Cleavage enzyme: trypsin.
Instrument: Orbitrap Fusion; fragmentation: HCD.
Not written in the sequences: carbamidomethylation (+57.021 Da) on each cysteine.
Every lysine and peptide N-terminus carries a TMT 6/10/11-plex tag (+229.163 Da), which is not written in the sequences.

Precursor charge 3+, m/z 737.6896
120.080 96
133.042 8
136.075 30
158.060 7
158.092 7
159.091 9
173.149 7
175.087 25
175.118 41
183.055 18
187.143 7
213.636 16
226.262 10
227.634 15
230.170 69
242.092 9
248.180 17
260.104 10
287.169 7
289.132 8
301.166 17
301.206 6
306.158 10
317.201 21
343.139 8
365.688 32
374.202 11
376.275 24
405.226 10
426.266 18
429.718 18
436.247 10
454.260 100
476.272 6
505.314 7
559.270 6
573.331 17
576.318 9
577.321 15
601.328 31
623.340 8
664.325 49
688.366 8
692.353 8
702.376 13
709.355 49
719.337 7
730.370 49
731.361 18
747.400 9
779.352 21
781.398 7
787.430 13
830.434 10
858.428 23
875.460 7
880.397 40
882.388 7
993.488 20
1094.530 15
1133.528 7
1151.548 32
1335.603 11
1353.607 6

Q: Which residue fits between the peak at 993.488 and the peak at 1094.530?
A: Measured gap 101.042 versus residue mass 101.048: a match to threonine (T).

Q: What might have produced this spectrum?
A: {"SHFEQW[Oxidation]GTLTDCVVMR": "90%"}

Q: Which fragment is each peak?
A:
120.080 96 imm F
133.042 8 imm C(cam)
136.075 30 ?
158.060 7 ?
158.092 7 y(1)-17
159.091 9 imm W
173.149 7 ?
175.087 25 ?
175.118 41 y(1)
183.055 18 ?
187.143 7 ?
213.636 16 ?
226.262 10 ?
227.634 15 b(2)^2
230.170 69 intact tag
242.092 9 ?
248.180 17 ?
260.104 10 int. W[Oxidation]G
287.169 7 ?
289.132 8 y(2)-17
301.166 17 b(3)^2
301.206 6 ?
306.158 10 y(2)
317.201 21 b(1)
343.139 8 ?
365.688 32 b(4)^2
374.202 11 ?
376.275 24 ?
405.226 10 y(3)
426.266 18 a(2)
429.718 18 b(5)^2
436.247 10 b(2)-18
454.260 100 b(2)
476.272 6 ?
505.314 7 ?
559.270 6 b(7)^2
573.331 17 a(3)
576.318 9 ?
577.321 15 ?
601.328 31 b(3)
623.340 8 ?
664.325 49 y(5)
688.366 8 ?
692.353 8 ?
702.376 13 a(4)
709.355 49 ?
719.337 7 ?
730.370 49 b(4)
731.361 18 ?
747.400 9 ?
779.352 21 y(6)
781.398 7 ?
787.430 13 ?
830.434 10 a(5)
858.428 23 b(5)
875.460 7 ?
880.397 40 y(7)
882.388 7 ?
993.488 20 y(8)
1094.530 15 y(9)
1133.528 7 ?
1151.548 32 y(10)
1335.603 11 y(11)-18
1353.607 6 ?

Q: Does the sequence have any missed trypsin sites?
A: The peptide contains none.

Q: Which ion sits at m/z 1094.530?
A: m/z 1094.530 represents y(9), namely the last 9 residues (TLTDCVVMR), charge 1+.